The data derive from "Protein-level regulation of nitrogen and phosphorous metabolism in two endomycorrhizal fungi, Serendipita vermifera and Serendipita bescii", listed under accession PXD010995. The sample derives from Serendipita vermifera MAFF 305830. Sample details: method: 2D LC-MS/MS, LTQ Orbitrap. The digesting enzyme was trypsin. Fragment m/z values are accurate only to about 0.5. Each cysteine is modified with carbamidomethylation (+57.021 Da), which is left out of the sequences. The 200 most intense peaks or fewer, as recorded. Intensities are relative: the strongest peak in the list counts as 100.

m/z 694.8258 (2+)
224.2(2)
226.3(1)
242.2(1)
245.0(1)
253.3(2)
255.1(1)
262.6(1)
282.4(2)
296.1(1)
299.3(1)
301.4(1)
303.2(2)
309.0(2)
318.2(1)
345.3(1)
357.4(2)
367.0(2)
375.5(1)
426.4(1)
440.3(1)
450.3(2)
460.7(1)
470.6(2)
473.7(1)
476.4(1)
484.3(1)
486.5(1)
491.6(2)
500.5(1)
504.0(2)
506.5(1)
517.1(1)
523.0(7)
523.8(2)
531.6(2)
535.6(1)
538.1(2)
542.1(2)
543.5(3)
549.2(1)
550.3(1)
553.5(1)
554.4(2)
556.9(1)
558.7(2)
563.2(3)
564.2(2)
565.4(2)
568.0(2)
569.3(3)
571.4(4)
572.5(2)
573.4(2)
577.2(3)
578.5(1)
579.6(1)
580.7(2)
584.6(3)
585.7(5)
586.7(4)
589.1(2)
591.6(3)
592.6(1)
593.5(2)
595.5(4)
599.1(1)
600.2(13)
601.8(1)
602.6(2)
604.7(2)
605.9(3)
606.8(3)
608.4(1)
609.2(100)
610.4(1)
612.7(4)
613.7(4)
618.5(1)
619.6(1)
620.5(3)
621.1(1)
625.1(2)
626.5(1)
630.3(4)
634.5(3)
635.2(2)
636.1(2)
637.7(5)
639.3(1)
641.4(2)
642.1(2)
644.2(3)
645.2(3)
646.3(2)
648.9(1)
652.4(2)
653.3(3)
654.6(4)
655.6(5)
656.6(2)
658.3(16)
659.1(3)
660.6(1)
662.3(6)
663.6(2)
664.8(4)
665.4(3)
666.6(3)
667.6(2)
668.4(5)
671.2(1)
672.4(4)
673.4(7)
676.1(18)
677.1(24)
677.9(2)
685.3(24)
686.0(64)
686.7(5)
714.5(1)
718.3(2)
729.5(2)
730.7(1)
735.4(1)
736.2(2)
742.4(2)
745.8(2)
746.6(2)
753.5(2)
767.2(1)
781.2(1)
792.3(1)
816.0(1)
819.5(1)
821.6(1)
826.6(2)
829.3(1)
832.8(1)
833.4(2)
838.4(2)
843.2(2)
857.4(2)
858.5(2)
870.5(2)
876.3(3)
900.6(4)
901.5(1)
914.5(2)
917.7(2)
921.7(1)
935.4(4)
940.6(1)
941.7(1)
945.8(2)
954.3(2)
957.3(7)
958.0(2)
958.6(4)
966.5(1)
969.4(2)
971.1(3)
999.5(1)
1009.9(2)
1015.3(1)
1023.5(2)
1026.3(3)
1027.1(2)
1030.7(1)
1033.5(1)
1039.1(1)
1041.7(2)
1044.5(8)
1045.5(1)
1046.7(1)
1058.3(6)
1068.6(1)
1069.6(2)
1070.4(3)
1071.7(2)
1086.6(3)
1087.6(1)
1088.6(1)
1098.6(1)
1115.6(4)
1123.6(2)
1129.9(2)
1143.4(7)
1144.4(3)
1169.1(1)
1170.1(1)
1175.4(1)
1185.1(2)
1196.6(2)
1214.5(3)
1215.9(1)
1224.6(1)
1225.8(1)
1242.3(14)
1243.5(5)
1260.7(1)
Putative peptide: no peptide assigned
Precursor neutral mass: 1387.637 Da